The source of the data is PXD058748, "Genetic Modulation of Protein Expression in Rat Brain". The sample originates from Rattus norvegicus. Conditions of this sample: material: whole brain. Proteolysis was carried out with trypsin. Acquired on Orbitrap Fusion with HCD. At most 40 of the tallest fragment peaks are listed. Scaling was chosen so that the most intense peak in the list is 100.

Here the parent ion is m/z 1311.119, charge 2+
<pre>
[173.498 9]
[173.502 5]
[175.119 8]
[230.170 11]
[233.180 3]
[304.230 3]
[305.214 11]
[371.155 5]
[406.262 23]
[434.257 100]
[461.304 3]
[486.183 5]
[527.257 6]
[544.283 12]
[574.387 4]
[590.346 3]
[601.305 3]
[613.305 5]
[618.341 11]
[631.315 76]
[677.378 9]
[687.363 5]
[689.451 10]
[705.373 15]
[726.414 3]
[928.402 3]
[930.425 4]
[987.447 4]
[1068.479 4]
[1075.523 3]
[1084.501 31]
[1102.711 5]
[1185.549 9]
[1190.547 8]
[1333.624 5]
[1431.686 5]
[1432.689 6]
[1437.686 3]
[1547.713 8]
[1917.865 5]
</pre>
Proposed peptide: [TMTpro]-EPSSPGTDDVFTPGPSDSPGSQR (0.99)
PTMs: a TMTpro tag on the N-terminus; Chemical formula: C104[13C]7H170N28[15N]2O43; Monoisotopic mass: 2620.2214 Da; Share of listed intensity explained: 81%; Cleavages seen: 12 of 22; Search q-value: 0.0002; Source protein: Sodium/hydrogen exchanger 1 (Slc9a1, P26431); Residues: 773-795; Protein's organism: Rattus norvegicus; Measured neutral mass: 2620.223 Da
What each peak is: y1 (175.119), y5 (544.283), y6 (631.315), y9 (930.425), y10 (987.447), y11 (1084.501), y12 (1185.549), y14 (1431.686), b1 (434.257), b3 (618.341), b4 (705.373), b8 (1075.523), b9 (1190.547), y5-NH3 (527.257), y6-H2O (613.305), b4-H2O (687.363), a1 (406.262), a3 (590.346), a4 (677.378), PGTD internal (371.155), PGTDD internal (486.183), cleaved tag (305.214), y14 iso1 (1432.689)